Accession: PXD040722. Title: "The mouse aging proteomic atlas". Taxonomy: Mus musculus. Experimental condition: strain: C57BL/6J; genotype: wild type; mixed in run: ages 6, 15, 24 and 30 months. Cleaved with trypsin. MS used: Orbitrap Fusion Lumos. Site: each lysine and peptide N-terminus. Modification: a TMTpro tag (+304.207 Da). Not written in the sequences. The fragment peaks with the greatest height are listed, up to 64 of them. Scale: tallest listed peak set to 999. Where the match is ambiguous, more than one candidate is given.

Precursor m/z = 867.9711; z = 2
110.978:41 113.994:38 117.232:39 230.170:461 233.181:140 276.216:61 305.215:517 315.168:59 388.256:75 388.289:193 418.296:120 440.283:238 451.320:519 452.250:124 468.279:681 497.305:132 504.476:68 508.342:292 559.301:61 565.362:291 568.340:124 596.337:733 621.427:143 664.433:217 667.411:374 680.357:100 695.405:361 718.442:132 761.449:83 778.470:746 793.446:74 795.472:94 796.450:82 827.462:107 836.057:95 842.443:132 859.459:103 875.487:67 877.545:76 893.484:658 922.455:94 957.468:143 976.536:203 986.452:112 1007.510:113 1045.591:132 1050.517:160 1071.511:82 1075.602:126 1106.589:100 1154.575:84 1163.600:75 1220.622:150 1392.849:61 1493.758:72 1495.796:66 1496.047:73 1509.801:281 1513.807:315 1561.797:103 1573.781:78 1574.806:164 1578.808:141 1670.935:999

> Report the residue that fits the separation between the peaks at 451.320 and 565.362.
The interval measures 114.042 and matches asparagine (N), residue mass 114.043.

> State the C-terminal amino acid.
Lysine, i.e. K.

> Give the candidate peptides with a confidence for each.
- YQVM[Oxidation]N[Deamidated]NVNK (99%)

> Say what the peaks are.
778.470 is y(4) | 596.337 is b(2) | 468.279 is b(1) | 451.320 is y(1) | 305.215 is intact tag | 667.411 is a(3) | 695.405 is b(3) | 565.362 is y(2) | 440.283 is a(1) | 664.433 is y(3) | 976.536 is y(6)-CH4SO | 1220.622 is b(8)-CH4SO | 957.468 is b(5) | 842.443 is b(4) | 1075.602 is y(7)-CH4SO | 568.340 is a(2) | 1007.510 is b(6)-CH4SO | 859.459 is precursor-NH3++ | 761.449 is y(4)-NH3 | 1071.511 is b(6)

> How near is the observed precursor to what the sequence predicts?
Computed m/z 867.9707, giving +0.5 ppm error.